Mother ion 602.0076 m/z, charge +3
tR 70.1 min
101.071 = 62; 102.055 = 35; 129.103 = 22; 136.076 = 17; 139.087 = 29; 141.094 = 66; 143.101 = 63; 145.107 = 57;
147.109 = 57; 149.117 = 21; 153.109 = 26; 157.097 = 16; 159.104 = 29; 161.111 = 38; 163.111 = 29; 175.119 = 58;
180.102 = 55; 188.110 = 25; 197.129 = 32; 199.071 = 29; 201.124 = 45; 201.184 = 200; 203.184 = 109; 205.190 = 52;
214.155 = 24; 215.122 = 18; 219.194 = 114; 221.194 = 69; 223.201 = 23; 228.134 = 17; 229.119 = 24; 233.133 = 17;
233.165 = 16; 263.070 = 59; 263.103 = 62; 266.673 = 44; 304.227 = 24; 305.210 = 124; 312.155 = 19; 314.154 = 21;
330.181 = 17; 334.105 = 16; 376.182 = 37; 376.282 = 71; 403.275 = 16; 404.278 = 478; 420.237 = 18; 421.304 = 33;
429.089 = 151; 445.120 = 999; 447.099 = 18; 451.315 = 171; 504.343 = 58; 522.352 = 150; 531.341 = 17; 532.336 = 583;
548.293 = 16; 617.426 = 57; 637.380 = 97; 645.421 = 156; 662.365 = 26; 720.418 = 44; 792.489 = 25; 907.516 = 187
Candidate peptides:
1. (itraq8)-VQIFDLM(ox)DAK(itraq8) - secure, 99%
Modified residues: an iTRAQ 8-plex tag on the N-terminus, oxidation on M7 and an iTRAQ 8-plex tag on K10; Chemical formula: C67[13C]14H134N18[15N]2O23S; Calculated mass: 1803.0062 Da; Backbone bonds with an ion: 8 of 9; Measured neutral mass: 1803.001 Da
Fragment assignments:
ion	m/z
y1	451.315
y2	522.352
y3	637.380
b1	404.278
b2	532.336
b3	645.421
b4	792.489
b5	907.516
y4-CH4SO	720.418
a1	376.282
a2	504.343
a3	617.426
M(ox)DA internal	334.105
IFD internal	376.182
immonium Q	101.071
whole tag	305.210

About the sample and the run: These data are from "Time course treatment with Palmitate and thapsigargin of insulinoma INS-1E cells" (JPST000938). The sample was taken from Rattus rattus. The sample: material: INS-1E insulinoma cells; strain: INS-1E. Enzymatic digestion was performed using trypsin. Fragmentation was carried out by HCD, with LTQ Orbitrap Velos as the instrument.